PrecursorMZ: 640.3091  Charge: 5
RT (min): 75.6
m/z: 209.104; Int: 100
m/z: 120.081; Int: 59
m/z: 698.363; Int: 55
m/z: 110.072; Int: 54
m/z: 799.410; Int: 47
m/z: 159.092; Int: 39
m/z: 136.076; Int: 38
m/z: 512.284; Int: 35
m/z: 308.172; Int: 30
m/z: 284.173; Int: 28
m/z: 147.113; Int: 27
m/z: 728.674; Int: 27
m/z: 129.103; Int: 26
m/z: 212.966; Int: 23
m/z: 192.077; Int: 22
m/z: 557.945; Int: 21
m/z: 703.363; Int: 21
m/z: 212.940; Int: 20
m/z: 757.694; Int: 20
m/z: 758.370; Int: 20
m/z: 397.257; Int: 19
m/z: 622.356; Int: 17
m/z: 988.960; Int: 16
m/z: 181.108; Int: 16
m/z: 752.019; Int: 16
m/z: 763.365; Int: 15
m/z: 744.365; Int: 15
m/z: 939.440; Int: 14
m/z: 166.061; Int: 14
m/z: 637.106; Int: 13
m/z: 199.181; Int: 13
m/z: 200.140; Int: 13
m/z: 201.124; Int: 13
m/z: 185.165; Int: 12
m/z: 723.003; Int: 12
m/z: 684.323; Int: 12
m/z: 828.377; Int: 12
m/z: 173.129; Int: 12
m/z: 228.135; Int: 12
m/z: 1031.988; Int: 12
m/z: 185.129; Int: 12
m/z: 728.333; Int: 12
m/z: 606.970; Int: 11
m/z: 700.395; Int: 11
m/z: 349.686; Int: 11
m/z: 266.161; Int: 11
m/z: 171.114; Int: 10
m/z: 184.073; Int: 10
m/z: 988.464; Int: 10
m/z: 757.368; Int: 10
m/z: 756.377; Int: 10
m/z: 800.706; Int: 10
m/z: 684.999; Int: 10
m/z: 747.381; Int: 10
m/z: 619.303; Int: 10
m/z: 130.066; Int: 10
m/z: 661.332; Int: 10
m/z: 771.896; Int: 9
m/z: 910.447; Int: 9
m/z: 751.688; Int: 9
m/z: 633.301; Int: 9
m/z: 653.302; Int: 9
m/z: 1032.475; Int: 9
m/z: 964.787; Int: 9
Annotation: 147.113 [y1+ +K] | 284.173 [y2+ +H] | 397.257 [y3+ +I] | 512.284 [y4+ +D] | 698.363 [y5+ +W] | 349.686 [y5++] | 799.410 [y6+ +T] | 828.377 [y13++] | 209.104 [b2+ +AH] | 308.172 [b3+ +V] | 703.363 [b13++] | 771.896 [b14++ +H] | 557.945 [b15+++ +E] | 606.970 [b16+++ +F] | 661.332 [b17+++ +Y] | 728.674 [b19+++ +SD] | 757.694 [b20+++ +S] | 129.103 [y1-H2O+] | 266.161 [y2-H2O+] | 910.447 [y7-NH3+] | 181.108 [a2+] | 173.129 [int TV-CO] | 201.124 [int TV] | 110.072 [immonium H] | 120.081 [immonium F] | 136.076 [immonium Y] | 159.092 [immonium W]
First choice: AHVN(deam)GETVVRPLMHEFYSDSQTWDIHK, 85% / none of these, 15%
PTMs: deamidation on N4 | Calculated mass: 3196.5036 Da | Backbone bonds with an ion: 15 of 26 | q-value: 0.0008 | From protein: Sucrase-isomaltase, intestinal (si, A0AC58HWA7) | Observed mass: 3196.509 Da | Residues whose order the peaks leave open: A1-H2, N4-M13, S18-D19

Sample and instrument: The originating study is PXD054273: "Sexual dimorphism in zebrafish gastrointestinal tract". In terms of species, the sample is from Danio rerio. Conditions of this sample: material: gastrointestinal tract. The digestion used trypsin. Spectra were acquired by HCD fragmentation; the instrument was Q Exactive HF.